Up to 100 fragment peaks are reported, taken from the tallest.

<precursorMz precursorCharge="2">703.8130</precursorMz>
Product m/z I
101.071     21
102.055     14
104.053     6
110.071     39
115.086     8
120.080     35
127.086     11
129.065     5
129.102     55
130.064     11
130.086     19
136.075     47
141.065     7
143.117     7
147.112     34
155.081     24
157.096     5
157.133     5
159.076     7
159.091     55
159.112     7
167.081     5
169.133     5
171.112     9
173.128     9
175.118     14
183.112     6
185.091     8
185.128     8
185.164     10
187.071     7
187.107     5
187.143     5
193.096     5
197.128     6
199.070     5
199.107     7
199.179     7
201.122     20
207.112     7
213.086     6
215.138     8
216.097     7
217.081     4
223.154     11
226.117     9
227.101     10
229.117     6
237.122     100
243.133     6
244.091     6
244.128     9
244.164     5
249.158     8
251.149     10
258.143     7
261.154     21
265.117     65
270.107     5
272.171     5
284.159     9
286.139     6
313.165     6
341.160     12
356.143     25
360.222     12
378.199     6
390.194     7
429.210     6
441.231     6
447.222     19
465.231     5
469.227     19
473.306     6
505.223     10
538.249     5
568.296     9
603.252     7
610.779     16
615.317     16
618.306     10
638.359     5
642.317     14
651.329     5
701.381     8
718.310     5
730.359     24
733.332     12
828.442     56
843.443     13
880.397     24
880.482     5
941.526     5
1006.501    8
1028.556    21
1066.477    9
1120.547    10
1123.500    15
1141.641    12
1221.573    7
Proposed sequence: ADPGWFDIDENK
Reliability: confident
Next best: none
PTMs: none | Elemental formula: C63H87N15O22 | Monoisotopic mass: 1405.6150 Da | Mass error: -2.5 ppm | Matched intensity: 28% | Backbone bonds with an ion: 10 of 11 | Protein match: 17S U2 SnRNP complex component HTATSF1 (TCERG1, A0A671VSM7) | Protein positions: 131-142 | Species: Sparus aurata | Measured neutral mass: 1405.611 Da
Fragment ions: 102.06: imm E; 120.08: imm F; 129.10: y1-18; 130.09: y1-17; 147.11: y1; 159.08: a2; 159.09: imm W; 187.07: b2; 244.13: y2-17; 261.15: y2; 270.11: internal-DPG; 341.16: internal-PGW; 390.19: y3; 505.22: y4; 603.25: internal-PGWFD; 610.78: y10^2+; 618.31: y5; 733.33: y6; 880.40: y7; 1066.48: y8; 1123.50: y9
Probably mixed in: TYISLPEEIVNK, 2+, precursor 703.38. Ions: 265.12: b2; 360.22: y3; 378.20: b3; 465.23: b4; 473.31: y4; 828.44: y7; 941.53: y8; 1028.56: y9; 1141.64: y10

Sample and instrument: Origin (species): Sparus aurata. The sample: material: skin mucus; treatment: hypoxia. The protease here was trypsin. Spectrometer: Q Exactive.